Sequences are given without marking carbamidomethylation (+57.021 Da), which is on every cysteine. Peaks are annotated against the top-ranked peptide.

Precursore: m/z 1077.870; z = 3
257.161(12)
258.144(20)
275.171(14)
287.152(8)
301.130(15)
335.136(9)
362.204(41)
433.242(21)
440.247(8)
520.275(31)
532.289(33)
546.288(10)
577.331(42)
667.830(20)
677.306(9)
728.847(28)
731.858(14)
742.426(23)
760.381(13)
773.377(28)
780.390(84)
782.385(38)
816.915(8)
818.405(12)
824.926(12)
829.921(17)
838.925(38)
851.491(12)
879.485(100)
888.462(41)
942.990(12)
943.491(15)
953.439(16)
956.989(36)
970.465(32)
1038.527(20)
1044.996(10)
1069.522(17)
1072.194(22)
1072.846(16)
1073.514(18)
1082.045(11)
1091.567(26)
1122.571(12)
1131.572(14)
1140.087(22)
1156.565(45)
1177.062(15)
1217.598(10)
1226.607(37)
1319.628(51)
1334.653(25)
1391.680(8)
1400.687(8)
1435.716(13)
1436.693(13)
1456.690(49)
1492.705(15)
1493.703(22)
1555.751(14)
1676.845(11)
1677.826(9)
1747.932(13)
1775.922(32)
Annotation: {"y2 +QK": 275.171, "y3 +S": 362.204, "y4 +A": 433.242, "y5 +S": 520.275, "y7 +PY": 780.390, "y8 +W[+3.9949]": 970.465, "y10 +SV": 1156.565, "y11 +Y": 1319.628, "y12 +H": 1456.690, "y12++": 728.847, "y13 +V": 1555.751, "y20++": 1177.062, "b4": 532.289, "b6 +PL": 742.426, "b7 +H": 879.485, "b7++": 440.247, "b9 +PD": 1091.567, "b9++": 546.288, "b11 +QD": 1334.653, "b11++": 667.830, "b12++ +Q": 731.858, "b13++ +T": 782.385, "b14 +L": 1676.845, "b14++": 838.925, "b15 +V": 1775.922, "b15++": 888.462, "b16++ +H": 956.989, "b17++ +Y": 1038.527, "b18++ +S": 1082.045, "b19++ +V": 1131.572, "b20++ +W[+3.9949]": 1226.607, "y2-H2O": 257.161, "y2-NH3": 258.144, "y8-NH3": 953.439, "b2-NH3": 287.152, "b13-H2O++": 773.377, "b14-H2O++": 829.921, "b19-H2O++": 1122.571, "b20-H2O++": 1217.598, "b23-NH3++": 1391.680, "a7": 851.491, "prec-NH3+++": 1072.194, "internal HY": 301.130}
Suggested sequence: FRVEPLHPDQDQTLVHYSVW[+3.9949]PYSASQK
Confidence: fairly high
PTMs: oxidation to kynurenine on W20 | Molecular formula: C147H215N39O44 | Matched intensity: 79% | Backbone bonds with an ion: 18 of 26 | Neutral mass: 3230.588 Da | Residues the ladder does not order: F1-E4, P5-L6, P8-D9, Q10-D11, P21-Y22, Q26-K27

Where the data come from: The analysed material came from Bombyx mori. Conditions of this sample: material: whole animal; time: egg, freshly laid (white); stage: egg. Proteins were cut into peptides with trypsin. Instrument: Orbitrap Exploris 480; fragmentation: HCD.